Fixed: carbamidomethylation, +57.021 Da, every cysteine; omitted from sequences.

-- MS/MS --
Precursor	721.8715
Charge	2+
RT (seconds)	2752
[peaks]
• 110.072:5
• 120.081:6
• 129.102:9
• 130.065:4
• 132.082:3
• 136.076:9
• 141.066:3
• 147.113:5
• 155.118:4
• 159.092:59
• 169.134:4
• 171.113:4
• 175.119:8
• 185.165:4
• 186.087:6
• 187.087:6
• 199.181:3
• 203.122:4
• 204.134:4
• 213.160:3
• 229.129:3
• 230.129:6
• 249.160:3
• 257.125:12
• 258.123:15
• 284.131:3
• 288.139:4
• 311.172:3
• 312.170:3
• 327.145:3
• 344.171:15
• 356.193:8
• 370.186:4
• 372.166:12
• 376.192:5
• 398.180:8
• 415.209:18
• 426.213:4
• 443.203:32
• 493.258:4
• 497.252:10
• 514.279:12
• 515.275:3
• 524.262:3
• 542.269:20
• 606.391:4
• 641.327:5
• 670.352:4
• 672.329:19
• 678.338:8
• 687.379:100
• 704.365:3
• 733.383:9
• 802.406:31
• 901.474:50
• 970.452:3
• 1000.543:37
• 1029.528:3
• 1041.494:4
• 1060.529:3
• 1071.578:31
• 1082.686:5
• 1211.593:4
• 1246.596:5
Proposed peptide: GGAWAVVDPTINSR
Confidence: very high
Error: -2.0 ppm | Matched intensity: 67% | Bonds covered: 8 of 13 | Protein match: Acetyl-CoA carboxylase (PSYICH_LOCUS350, A0A9P0CJ11) | Neutral mass: 1441.728 Da
Matched peaks: 175.119: y1; 376.192: y3; 687.379: y6; 802.406: y7; 901.474: y8; 1000.543: y9; 1071.578: y10; 186.087: b3; 372.166: b4; 443.203: b5; 542.269: b6; 670.352: y6-NH3; 524.262: b6-H2O; 344.171: a4; 415.209: a5; 514.279: a6; 171.113: int(AV); 230.129: int(AW-CO); 258.123: int(AW); 159.092: imm W

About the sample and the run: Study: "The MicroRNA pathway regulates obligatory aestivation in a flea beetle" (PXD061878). Species: Psylliodes chrysocephalus. Recorded for this sample: material: whole body, adult females (pool of 4). The protease used was trypsin. Instrument: Q Exactive, HCD.